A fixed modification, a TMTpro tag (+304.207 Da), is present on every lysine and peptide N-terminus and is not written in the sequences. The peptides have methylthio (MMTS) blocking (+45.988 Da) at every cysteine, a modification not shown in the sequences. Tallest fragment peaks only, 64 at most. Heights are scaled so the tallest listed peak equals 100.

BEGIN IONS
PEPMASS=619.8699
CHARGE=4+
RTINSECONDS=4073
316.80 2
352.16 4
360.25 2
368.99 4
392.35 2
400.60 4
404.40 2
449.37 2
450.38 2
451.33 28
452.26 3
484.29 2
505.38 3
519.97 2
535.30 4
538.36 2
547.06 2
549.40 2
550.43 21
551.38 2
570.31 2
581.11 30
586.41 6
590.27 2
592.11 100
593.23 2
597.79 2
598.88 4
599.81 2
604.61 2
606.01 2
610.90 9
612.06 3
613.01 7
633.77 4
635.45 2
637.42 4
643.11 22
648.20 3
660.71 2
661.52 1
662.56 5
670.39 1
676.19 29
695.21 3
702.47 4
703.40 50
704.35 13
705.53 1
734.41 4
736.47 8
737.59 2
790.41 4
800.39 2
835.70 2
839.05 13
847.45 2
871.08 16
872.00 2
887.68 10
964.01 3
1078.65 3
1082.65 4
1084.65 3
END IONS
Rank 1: VMPAPPPKENAWVK, probability 99%
Modifications: only the fixed ones | Chemical formula: C97[13C]21H189N21[15N]6O27S | Precursor error: +0.5 ppm | Bond coverage: 7 of 13 | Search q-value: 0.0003 | Taxon: Homo sapiens | Observed mass: 2475.450 Da | Residues the ladder does not order: V1-M2, P3-A4, P6-N10
Matched peaks: y1 at 451.33 | y1 isotope at 452.26 | b2 at 535.30 | y2 at 550.43 | y2 isotope at 551.38 | y10+++ at 592.11 | b4 at 703.40 | b4 isotope at 704.35 | y3 at 736.47 | y3 isotope at 737.59 | b5 at 800.39 | b10++ at 835.70 | y9++ at 839.05 | b11++ at 871.08 | y10++ at 887.68 | b12++ at 964.01

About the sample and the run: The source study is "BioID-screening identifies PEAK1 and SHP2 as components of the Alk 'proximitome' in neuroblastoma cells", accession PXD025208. Material from Homo sapiens was analysed. Sample details: strain: neuroblastoma cell line expressing inducible ALK-BirA*; material: cells; extract: streptavidin pull-down of biotinylated proteins. The peptides come from proteins digested with trypsin. The peptide ions were fragmented by CID; the mass spectrometer was Orbitrap Fusion Lumos. Fragments were measured at unit resolution, so match them within 0.5 m/z.